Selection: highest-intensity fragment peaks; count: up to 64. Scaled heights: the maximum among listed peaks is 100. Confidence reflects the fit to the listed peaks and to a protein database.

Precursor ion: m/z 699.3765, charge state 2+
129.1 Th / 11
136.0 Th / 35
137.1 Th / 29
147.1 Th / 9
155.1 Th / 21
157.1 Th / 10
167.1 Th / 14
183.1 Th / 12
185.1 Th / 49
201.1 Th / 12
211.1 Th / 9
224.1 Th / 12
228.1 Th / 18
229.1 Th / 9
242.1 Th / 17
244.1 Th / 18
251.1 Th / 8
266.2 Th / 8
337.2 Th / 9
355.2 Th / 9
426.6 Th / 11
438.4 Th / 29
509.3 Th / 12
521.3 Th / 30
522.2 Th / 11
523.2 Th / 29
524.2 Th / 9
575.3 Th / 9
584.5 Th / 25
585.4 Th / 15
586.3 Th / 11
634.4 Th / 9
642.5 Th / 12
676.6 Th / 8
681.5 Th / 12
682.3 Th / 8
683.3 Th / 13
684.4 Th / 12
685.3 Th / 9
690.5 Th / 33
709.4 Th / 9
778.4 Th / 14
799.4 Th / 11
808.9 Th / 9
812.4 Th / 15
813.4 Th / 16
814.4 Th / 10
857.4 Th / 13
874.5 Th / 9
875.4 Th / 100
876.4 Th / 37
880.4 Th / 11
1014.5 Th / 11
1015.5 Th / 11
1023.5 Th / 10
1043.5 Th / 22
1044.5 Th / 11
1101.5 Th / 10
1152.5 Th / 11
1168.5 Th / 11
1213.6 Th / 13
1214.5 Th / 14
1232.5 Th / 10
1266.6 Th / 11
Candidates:
  INER[Label:13C(6)15N(4)]PPYYLGR[Label:13C(6)15N(4)] (high)
Monoisotopic mass: 1396.7366 Da; Share of listed intensity explained: 53%; Bond coverage: 9 of 10; Protein's organism: Homo sapiens; Neutral mass: 1396.738 Da; Order taken from the database: I1-N2
What each peak is: immonium Y 136.0, y1-H2O 167.1, y1 185.1, b2-NH3 211.1, y2-H2O 224.1, b2 228.1, y2 242.1, y3-H2O 337.2, y3 355.2, y7 2+ 438.4, y8 2+ 521.3, b4 523.2, b4 iso1 524.2, y5 681.5, precursor-H2O 2+ 690.5, y6 778.4, y7 875.4, y7 iso1 876.4, b7 880.4, a8 1015.5, b8 1043.5, b8 iso1 1044.5, b10 1213.6, y10-H2O 1266.6

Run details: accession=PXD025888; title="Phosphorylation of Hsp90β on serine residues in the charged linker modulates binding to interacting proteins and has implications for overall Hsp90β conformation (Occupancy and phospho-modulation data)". Sample source (organism): Homo sapiens. MS instrument: Orbitrap Fusion. The fragment scans are low resolution (about ±0.5 m/z).